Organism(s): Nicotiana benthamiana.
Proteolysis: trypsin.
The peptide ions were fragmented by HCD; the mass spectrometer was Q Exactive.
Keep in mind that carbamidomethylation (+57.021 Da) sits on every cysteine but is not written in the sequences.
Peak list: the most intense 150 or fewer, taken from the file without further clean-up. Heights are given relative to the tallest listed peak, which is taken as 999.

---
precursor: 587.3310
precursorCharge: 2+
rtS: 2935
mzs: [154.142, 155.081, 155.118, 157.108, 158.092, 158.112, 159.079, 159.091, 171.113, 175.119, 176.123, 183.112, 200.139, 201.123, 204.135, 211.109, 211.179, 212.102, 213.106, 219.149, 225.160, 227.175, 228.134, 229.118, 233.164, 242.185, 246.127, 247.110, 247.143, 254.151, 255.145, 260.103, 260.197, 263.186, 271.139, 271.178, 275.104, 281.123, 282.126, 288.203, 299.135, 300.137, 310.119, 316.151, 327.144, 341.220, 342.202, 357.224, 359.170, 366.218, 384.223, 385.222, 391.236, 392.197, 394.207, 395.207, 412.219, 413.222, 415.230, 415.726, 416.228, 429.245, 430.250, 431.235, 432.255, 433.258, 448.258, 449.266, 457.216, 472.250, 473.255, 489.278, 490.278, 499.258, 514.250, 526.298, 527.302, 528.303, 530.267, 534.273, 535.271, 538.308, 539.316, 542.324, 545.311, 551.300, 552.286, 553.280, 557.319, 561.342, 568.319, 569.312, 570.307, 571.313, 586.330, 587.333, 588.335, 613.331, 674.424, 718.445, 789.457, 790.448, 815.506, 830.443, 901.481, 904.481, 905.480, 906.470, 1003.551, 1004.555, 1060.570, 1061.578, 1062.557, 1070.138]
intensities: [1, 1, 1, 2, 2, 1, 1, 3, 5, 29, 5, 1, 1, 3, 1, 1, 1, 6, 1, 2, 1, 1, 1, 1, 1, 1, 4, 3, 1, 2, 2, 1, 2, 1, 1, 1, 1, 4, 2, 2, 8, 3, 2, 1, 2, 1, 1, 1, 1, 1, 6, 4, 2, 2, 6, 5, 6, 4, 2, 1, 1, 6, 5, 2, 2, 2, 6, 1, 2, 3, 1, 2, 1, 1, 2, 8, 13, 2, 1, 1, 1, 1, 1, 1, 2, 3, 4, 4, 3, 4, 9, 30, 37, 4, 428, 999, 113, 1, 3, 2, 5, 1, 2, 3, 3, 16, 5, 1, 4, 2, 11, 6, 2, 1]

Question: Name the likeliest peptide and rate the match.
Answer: LGVDDLLGMLK
Est. probability: 0.99

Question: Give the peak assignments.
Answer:
587.33 → precursor 2+
904.48 → y8
1060.57 → y10
1061.58 → y10 isotope
448.26 → y4
430.25 → y4-H2O
905.48 → y8 isotope
171.11 → b2
789.46 → y7
561.34 → y5
1003.55 → y9
674.42 → y6
260.20 → y2
431.24 → y4-NH3
391.24 → y3
1004.56 → y9 isotope
242.19 → a3
449.27 → y4 isotope

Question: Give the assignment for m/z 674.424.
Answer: m/z 674.424 corresponds to y6, i.e. the last 6 residues (LLGMLK), charge 1+.

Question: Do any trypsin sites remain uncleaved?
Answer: None present.